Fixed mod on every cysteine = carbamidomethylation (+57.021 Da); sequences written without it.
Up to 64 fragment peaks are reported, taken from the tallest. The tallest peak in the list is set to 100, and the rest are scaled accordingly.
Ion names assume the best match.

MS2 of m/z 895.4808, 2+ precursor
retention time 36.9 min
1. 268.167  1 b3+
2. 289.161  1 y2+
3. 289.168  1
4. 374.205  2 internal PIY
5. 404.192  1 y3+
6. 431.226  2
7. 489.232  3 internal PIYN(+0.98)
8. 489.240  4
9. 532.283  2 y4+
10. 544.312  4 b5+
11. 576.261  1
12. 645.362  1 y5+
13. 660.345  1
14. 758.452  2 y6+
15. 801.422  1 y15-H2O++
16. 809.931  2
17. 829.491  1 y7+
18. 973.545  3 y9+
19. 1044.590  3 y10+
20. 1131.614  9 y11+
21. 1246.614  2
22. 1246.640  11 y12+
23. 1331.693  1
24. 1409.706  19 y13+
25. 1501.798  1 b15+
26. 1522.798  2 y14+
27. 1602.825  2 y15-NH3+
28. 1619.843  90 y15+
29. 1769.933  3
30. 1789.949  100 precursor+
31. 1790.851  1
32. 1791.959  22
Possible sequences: {"GIPIYN(+0.98)SAGSALIKDNR": "high"}
Mods: deamidation on N6; Molecular formula: C78H128N22O26; Mass error: +5.6 ppm; Cleavages seen: 13 of 16; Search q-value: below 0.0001; Organism: Chryseobacterium nematophagum

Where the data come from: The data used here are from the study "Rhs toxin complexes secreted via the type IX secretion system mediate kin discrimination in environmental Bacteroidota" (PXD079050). The sample originates from Chryseobacterium nematophagum. Sample conditions: material: culture supernatant (secreted proteins); genotype: wild type; time: overnight culture; extract: TCA precipitation. Enzymatic digestion was performed using trypsin. Run on timsTOF HT.